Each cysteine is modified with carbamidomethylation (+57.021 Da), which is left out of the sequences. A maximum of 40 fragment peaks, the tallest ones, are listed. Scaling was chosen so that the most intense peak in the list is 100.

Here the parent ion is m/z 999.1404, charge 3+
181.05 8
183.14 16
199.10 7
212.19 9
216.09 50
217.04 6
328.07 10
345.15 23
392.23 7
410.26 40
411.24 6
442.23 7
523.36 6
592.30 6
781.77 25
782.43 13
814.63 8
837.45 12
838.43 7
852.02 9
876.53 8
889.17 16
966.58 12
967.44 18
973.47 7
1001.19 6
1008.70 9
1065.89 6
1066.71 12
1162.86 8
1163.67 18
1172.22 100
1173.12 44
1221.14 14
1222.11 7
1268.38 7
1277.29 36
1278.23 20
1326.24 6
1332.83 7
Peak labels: 212.19 y(2), 410.26 y(4), 523.36 y(5), 837.45 y(9), 973.47 y(10), 1221.14 y(22)++, 814.63 y(22)+++, 1326.24 y(24)++, 216.09 b(2), 345.15 b(3), 442.23 b(4), 392.23 y(4)-H2O, 1008.70 y(19)-H3PO4++, 1163.67 y(21)-H2O++, 199.10 b(2)-NH3, 328.07 b(3)-NH3, 782.43 b(20)+++ or y(21)+++, 852.02 y(24)-H3PO4+++ or y(23)+++, 1172.22 y(22)-H3PO4++ or y(21)++, 1277.29 y(24)-H3PO4++ or y(23)++, 966.58 prec-H3PO4+++, 411.24 y(4) 13C, 838.43 y(9) 13C
Likeliest peptide: SQEPIPDDQK[+8.0142]VS[+79.9663]DDDK[+8.0142]EK[+8.0142]GEGALPTGK[+8.0142] (confident, 99%)
Mods: a heavy SILAC label on K10, phosphorylation on S12, a heavy SILAC label on K16, a heavy SILAC label on K18 and a heavy SILAC label on K27 | Intensity explained: 65% | Protein match: Protein LYRIC (MTDH, Q86UE4) | Protein's organism: Homo sapiens

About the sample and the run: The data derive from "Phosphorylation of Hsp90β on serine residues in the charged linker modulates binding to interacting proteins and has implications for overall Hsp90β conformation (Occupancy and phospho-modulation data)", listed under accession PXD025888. In terms of species, the sample is from Homo sapiens. Run on Orbitrap Fusion. MS2 resolution: low (0.5 m/z tolerance).